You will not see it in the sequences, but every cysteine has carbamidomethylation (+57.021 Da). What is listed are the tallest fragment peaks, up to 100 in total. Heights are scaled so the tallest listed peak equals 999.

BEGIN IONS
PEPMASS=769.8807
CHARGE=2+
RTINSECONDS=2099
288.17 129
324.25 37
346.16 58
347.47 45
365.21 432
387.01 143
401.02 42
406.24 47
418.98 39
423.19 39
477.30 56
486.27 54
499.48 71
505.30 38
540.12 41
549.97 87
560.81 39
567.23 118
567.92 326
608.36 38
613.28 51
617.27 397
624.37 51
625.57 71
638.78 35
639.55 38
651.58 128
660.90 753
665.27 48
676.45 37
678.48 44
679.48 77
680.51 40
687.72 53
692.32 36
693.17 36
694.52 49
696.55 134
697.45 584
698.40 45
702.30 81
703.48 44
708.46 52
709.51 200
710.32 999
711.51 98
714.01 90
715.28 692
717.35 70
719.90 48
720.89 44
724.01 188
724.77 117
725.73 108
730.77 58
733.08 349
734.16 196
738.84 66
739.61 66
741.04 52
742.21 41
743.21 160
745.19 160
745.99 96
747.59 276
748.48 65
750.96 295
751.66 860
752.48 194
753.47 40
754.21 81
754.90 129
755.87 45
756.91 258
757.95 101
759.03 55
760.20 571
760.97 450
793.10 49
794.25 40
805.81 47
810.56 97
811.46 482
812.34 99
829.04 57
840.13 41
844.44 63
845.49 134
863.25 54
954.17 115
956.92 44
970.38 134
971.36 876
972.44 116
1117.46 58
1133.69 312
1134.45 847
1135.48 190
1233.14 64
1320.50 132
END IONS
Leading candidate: SMSVYCTPNK[Label:13C(6)]PSR[Label:13C(6)] [0.99]
Explained intensity: 39%
Cleavages seen: 8 of 12
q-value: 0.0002
Protein match: Sarcoplasmic/endoplasmic reticulum calcium ATPase 2 (Atp2a2, O55143)
Protein positions: 493-505
Organism: Mus musculus
Order not fixed by the main ion series: S1-M2, N9-K10, P11-R13
Assignments:
288.17 → b3-H2O
365.21 → y3
387.01 → b4-H2O
540.12 → a5
549.97 → b5-H2O
567.92 → y9^2 or b5
613.28 → y5
617.27 → y10^2
660.90 → y11^2
692.32 → y6-H2O
710.32 → y6
711.51 → y6 13C
811.46 → y7
812.34 → y7 13C
971.36 → y8
972.44 → y8 13C
1117.46 → y9-NH3
1134.45 → y9
1135.48 → y9 13C
1320.50 → y11

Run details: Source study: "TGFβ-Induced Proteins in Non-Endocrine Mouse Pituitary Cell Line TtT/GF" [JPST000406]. Material from Mus musculus was analysed. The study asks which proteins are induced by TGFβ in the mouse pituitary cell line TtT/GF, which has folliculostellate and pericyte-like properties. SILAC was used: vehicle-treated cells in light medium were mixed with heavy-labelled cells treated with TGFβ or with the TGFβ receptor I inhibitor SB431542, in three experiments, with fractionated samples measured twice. Experimental condition: strain: TtT/GF; material: cultured cells; silac mix: vehicle (light) and SB431542 TGFβ receptor I inhibitor (heavy); fraction: fraction 24. Enzyme used for proteolysis: trypsin. Instrument | LTQ Orbitrap. Fragment masses are of low resolution, good to about 0.5 m/z.